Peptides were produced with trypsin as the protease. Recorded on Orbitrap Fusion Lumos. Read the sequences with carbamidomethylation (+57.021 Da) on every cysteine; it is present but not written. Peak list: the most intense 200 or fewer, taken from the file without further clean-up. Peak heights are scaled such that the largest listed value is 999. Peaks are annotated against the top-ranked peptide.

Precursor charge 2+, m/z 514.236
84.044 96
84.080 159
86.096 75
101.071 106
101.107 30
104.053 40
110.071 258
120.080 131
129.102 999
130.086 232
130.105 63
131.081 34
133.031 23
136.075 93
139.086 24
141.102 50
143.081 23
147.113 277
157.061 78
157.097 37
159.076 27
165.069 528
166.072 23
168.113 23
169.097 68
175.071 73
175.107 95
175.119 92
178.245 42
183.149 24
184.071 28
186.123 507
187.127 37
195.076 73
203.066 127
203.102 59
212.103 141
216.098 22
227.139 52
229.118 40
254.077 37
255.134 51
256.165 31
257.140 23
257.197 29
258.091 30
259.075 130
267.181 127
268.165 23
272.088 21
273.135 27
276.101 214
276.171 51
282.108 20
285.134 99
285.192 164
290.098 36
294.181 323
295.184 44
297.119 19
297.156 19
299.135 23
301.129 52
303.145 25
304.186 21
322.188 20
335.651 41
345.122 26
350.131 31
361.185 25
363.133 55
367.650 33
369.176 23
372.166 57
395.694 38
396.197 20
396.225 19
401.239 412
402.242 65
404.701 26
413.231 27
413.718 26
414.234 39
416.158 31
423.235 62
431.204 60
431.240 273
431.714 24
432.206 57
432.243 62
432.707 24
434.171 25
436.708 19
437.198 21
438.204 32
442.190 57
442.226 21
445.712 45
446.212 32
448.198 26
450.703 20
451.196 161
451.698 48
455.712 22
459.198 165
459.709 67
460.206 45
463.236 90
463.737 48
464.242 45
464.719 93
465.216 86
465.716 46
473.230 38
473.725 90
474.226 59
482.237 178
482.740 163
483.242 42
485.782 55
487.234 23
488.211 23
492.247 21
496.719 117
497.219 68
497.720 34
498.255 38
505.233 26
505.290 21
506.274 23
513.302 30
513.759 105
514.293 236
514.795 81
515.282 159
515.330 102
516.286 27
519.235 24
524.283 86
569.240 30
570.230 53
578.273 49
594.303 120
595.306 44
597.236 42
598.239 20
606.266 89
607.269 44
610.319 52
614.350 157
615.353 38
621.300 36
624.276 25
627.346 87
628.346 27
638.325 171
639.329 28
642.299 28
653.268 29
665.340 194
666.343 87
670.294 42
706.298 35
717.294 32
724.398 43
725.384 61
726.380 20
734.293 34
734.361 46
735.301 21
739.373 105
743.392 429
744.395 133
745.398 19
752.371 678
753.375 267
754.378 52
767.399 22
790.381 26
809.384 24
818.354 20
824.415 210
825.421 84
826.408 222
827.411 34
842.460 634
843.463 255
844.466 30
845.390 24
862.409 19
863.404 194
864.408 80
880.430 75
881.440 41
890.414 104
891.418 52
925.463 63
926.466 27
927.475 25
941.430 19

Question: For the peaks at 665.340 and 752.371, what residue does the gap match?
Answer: Delta = 87.031; match: serine (S) (residue mass 87.032).

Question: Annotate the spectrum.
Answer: 147.113 (y1); 294.181 (y2); 431.240 (y3); 594.303 (y4); 665.340 (y5); 752.371 (y6); 880.430 (y7); 276.101 (b2); 363.133 (b3); 434.171 (b4); 597.236 (b5); 734.293 (b6); 367.650 (b6²⁺); 129.102 (y1-H2O); 130.086 (y1-NH3); 276.171 (y2-H2O); 413.231 (y3-H2O); 734.361 (y6-H2O); 863.404 (y7-NH3); 431.714 (y7-H2O²⁺); 212.103 (b2-CH4SO); 258.091 (b2-H2O); 259.075 (b2-NH3); 299.135 (b3-CH4SO); 345.122 (b3-H2O); 416.158 (b4-H2O); 670.294 (b6-CH4SO); 569.240 (a5); 706.298 (a6); 482.237 (p-CH4SO²⁺); 505.233 (p-H2O²⁺); 372.166 (int(AYH)); 448.198 (int(YHF)); 459.198 (int(SAYH)); 519.235 (int(AYHF)); 84.044 (Imm-Q-NH3); 84.080 (Imm-K-NH3); 101.071 (Imm-Q); 101.107 (Imm-K); 104.053 (Imm-M); 110.071 (Imm-H); 120.080 (Imm-F); 136.075 (Imm-Y); 130.105 (y1-H2O 13C); 295.184 (y2 13C); 432.243 (y3 13C); 460.206 (int(SAYH) 13C); 482.740 (p-CH4SO²⁺ 13C); 483.242 (p-CH4SO²⁺ 13C2); 595.306 (y4 13C); 598.239 (b5 13C); 666.343 (y5 13C); 735.301 (b6 13C); 753.375 (y6 13C); 754.378 (y6 13C2); 864.408 (y7-NH3 13C); 881.440 (y7 13C)

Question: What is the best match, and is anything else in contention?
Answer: M(+15.99)QSAYHFK (confidence 99%)

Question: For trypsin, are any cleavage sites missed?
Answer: No site was missed.

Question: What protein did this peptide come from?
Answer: Uncharacterized protein (CTI16_07380, A0AAJ3RNI1), residues 51 to 58 (not unique: other genes encoding it, 13).

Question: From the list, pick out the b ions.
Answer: b2, b3, b4, b5 and b6.

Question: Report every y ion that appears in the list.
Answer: y1, y2, y3, y4, y5, y6 and y7.